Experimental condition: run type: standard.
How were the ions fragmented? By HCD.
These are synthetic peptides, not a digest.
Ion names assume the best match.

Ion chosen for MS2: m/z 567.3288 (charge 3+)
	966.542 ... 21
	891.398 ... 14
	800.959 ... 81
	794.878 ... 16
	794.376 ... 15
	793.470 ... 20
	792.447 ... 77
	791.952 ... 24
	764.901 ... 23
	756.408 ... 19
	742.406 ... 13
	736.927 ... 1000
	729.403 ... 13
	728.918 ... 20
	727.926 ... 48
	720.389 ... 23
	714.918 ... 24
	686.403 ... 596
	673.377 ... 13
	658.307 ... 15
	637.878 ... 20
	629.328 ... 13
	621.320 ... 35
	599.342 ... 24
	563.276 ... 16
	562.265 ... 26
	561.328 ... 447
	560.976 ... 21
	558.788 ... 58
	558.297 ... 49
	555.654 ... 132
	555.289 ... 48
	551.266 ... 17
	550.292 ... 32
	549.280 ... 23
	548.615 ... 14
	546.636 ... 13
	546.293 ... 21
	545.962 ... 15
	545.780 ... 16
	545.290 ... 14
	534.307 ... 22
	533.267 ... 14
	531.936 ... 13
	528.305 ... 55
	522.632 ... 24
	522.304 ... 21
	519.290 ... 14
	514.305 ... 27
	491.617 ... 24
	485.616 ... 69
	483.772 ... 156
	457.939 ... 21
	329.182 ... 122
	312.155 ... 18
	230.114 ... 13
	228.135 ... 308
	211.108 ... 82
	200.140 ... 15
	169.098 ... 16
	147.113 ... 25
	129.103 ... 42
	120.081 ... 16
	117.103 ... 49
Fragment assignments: {"147.113": "y1", "621.320": "y6", "720.389": "y7", "637.878": "y12^2", "686.403": "y13^2", "457.939": "y13^3", "736.927": "y14^2", "491.617": "y14^3", "800.959": "y15^2", "534.307": "y15^3", "228.135": "b2", "329.182": "b3", "129.103": "y1-H2O", "727.926": "y14-H2O^2", "791.952": "y15-H2O^2", "792.447": "y15-NH3^2", "211.108": "b2-NH3", "312.155": "b3-NH3", "200.140": "a2", "561.328": "prec-H2O^3", "230.114": "int(QT)"}
Assignment: VQTPLLRATVASSTQK (high, 99%)
Modifications: none; Chemical formula: C73H130N22O24; Theoretical neutral mass: 1698.9628 Da; Intensity explained: 71%; Bond coverage: 7 of 15